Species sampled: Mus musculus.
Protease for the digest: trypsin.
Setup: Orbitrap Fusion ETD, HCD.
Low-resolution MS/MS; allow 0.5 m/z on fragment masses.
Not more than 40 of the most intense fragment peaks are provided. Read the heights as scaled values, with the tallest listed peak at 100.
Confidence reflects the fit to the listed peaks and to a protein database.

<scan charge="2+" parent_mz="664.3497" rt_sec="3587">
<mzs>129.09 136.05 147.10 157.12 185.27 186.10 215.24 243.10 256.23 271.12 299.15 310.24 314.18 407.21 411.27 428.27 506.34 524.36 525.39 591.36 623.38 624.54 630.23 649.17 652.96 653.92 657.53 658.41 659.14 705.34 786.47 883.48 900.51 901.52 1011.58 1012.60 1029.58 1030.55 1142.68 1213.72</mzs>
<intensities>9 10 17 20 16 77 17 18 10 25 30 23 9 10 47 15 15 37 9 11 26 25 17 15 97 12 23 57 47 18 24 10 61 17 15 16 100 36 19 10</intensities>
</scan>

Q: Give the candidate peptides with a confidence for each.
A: [Carbamyl]-AAIENYVLTYK [fairly confident]

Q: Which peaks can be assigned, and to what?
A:
129.09 y1-H2O+
136.05 imm. Y
147.10 y1+
186.10 b2+
271.12 a3+
299.15 b3+
310.24 y2+
411.27 y3+
428.27 b4+
506.34 y4-H2O+ or y8-H2O++
524.36 y4+
525.39 y4+ isotope
623.38 y5+
705.34 b6+
786.47 y6+
883.48 y7-NH3+
900.51 y7+
901.52 y7+ isotope
1011.58 y8-H2O+
1012.60 y8-NH3+
1029.58 y8+
1030.55 y8+ isotope
1142.68 y9+
1213.72 y10+

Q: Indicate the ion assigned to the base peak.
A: mz=1029.58; ion=y8+; description=the last 8 residues (ENYVLTYK), charge 1+

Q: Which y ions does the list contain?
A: y1, y2, y3, y4, y5, y6, y7, y8, y9 and y10.

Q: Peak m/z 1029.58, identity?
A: The peak at m/z 1029.58 is assigned to y8+, which represents the last 8 residues (ENYVLTYK), charge 1+.